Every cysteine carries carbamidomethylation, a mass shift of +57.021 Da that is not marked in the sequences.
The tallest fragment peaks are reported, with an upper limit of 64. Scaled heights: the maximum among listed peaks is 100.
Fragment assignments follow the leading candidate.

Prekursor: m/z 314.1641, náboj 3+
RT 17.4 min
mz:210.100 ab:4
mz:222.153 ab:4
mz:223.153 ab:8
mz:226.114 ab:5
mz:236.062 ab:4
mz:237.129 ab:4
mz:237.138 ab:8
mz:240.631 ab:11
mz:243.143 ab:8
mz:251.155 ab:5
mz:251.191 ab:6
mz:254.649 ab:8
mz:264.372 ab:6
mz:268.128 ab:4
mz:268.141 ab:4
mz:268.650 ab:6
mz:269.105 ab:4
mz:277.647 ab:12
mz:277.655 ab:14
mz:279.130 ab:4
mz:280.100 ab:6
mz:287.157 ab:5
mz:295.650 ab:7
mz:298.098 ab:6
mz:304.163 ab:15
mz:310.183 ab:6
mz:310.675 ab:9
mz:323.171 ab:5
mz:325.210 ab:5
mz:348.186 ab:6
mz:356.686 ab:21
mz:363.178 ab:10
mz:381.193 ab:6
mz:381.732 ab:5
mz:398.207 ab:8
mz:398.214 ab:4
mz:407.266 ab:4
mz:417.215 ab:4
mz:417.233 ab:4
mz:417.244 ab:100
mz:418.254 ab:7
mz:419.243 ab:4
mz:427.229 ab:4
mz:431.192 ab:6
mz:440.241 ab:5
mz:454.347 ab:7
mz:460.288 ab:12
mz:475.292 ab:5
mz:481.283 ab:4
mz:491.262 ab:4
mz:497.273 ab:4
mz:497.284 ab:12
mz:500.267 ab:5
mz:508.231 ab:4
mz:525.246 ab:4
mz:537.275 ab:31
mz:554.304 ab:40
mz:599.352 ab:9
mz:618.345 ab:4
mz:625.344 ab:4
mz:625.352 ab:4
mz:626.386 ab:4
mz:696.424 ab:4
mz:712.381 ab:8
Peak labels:
y2	304.16
y3	417.24
y4	554.30
y4++	277.66
y5	625.34
y6	712.38
y6++	356.69
y4-NH3	537.28
y4-H2O++	268.65
Ranked matches:
1. EVSAHLER (0.98)
Elemental formula: C39H65N13O14
Mass error: -7.3 ppm
Matched intensity: 43%
Bond coverage: 5 of 7
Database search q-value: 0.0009
Stretches of unproven order: E1-V2, E7-R8

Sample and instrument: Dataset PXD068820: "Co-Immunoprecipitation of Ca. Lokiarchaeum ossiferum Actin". The sample derives from Candidatus Lokiarchaeum ossiferum. Digestion of the proteins employed trypsin. Note that the instrument was timsTOF HT.